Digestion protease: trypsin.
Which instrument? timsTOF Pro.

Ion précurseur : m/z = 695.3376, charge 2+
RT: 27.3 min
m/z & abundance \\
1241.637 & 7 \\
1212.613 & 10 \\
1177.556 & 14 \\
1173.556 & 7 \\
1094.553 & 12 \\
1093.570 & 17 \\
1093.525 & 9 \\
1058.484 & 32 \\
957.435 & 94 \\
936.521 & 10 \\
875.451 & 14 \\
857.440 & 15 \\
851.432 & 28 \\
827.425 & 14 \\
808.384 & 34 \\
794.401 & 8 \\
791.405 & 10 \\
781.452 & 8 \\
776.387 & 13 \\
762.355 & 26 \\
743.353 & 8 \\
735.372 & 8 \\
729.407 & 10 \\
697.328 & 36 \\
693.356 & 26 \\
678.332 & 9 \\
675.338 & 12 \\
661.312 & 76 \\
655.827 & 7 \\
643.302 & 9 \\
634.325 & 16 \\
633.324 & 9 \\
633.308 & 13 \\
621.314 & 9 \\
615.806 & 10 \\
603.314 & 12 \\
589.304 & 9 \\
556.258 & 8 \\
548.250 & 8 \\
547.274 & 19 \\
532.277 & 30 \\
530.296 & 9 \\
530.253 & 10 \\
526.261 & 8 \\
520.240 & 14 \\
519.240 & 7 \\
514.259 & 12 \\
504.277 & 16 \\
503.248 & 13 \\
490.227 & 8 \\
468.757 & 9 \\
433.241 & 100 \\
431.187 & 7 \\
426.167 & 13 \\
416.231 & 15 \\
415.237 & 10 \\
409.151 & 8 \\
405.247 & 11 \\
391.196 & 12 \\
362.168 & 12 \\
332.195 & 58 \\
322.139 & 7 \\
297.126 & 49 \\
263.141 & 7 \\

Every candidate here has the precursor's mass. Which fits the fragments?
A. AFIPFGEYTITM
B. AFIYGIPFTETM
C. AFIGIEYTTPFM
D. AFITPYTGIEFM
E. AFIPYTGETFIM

Candidate D.

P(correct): 99%
Fragment annotation:
* 297.126 = y2
* 322.139 = internal YTG
* 332.195 = b3
* 362.168 = internal TPY
* 405.247 = a4
* 415.237 = b4-H2O
* 426.167 = y3
* 433.241 = b4
* 530.296 = b5
* 532.277 = internal PYTGI
* 661.312 = internal PYTGIE
* 675.338 = b6-H2O
* 693.356 = b6
* 697.328 = y6
* 776.387 = b7-H2O
* 794.401 = b7
* 851.432 = b8
* 957.435 = y8
* 1058.484 = y9
* 1093.570 = b10